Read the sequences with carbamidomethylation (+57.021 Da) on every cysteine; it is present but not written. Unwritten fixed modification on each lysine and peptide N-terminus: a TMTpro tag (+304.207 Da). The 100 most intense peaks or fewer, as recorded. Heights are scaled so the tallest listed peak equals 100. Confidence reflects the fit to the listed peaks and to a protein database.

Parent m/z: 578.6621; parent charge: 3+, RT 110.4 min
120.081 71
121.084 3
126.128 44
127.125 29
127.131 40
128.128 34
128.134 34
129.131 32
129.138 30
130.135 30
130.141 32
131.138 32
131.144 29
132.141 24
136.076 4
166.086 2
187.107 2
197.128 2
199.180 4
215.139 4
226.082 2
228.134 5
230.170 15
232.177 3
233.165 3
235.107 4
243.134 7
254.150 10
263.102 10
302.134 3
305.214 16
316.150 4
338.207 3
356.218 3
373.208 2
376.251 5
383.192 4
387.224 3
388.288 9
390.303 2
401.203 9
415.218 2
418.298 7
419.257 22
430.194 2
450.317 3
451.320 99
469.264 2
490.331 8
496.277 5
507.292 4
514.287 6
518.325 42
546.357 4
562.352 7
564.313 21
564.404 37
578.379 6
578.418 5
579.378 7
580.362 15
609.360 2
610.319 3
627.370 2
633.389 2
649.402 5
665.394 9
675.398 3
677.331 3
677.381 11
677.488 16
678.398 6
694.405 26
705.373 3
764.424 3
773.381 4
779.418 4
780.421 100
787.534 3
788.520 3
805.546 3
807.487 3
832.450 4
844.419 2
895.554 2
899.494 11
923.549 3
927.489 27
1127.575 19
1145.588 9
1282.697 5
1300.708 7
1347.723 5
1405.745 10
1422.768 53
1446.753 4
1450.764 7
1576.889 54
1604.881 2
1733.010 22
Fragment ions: y1 +K = 451.320, y2 +E = 580.362, y3 +N = 694.405, y4 +L = 807.487, b1 +N = 419.257, b2 +V = 518.325, b3 +F = 665.394, b4 +D = 780.421, b5 +F = 927.489, y2-H2O = 562.352, y3-NH3 = 677.381, y5-NH3 2+ = 469.264, a2 = 490.331, a5 = 899.494, int LN = 228.134, int FD-CO = 235.107, int FD = 263.102, immonium F = 120.081, whole tag = 305.214, reporter ion = 126.128, reporter ion = 127.125, reporter ion = 127.131, reporter ion = 128.128, reporter ion = 128.134, reporter ion = 129.131, reporter ion = 129.138, reporter ion = 130.135, reporter ion = 130.141, reporter ion = 131.138, reporter ion = 131.144, reporter ion = 132.141, immonium F iso1 = 121.084
Assignment: NVFDFLNEK
Reliability: almost certain
Explained intensity: 64%
Backbone bonds with an ion: 8 of 8
Taxon: Mus musculus

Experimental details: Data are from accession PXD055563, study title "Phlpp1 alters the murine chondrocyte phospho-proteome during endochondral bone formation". The analysed material came from Mus musculus. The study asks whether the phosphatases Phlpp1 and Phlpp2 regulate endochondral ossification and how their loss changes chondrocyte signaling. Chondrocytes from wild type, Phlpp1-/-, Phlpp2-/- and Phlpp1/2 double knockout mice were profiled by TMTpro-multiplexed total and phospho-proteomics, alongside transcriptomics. Sample conditions: material: chondrocytes; extract: total protein (unenriched); fraction: 03. The protein sample was treated with trypsin for digestion. Analysis was carried out on Orbitrap Fusion Lumos.